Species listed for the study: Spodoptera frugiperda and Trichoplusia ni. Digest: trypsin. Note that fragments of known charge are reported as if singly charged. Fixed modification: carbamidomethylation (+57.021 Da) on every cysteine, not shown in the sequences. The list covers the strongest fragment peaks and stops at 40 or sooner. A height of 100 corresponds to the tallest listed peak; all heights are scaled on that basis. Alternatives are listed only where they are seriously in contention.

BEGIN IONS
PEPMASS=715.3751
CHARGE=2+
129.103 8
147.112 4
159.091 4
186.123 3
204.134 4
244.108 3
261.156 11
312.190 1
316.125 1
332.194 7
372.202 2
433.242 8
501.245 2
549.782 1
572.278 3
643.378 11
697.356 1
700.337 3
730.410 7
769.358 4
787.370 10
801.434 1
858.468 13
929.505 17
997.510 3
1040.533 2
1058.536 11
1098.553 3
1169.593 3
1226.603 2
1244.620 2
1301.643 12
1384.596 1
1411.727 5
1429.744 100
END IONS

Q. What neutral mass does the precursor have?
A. Neutral mass = 2 × (m/z − 1.00728) = 1428.736 Da.

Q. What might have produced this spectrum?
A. KGWEAGASPLTAGGK
How sure: 99%

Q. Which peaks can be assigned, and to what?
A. {"1429.74": "prec", "929.51": "y11", "858.47": "y10", "1301.64": "y14", "1058.54": "y12", "261.16": "y3", "643.38": "y7", "787.37": "b8", "433.24": "y5", "129.10": "y1-18", "730.41": "y8", "332.19": "y4", "204.13": "y2", "769.36": "b8-18", "159.09": "Imm-W", "147.11": "y1", "700.34": "b7", "572.28": "b5", "997.51": "b10", "186.12": "b2", "244.11": "int(GW)", "1098.55": "b11", "1169.59": "b12", "372.20": "b3", "1226.60": "b13", "1040.53": "y12-18", "501.25": "b4", "1244.62": "y13", "801.43": "y9", "312.19": "int(PLT)", "549.78": "b11^2+"}

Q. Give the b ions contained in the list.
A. b2, b3, b4, b5, b7, b8, b10, b11, b12 and b13.

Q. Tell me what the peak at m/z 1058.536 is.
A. m/z 1058.536 is due to y12, that is, the last 12 residues (EAGASPLTAGGK), charge 1+.

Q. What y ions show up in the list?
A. y1, y2, y3, y4, y5, y7, y8, y9, y10, y11, y12, y13 and y14.

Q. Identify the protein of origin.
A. Elongation factor 1-beta' (LOC113507643, A0A7E5WZM8, Trichoplusia ni), residues 68 to 82.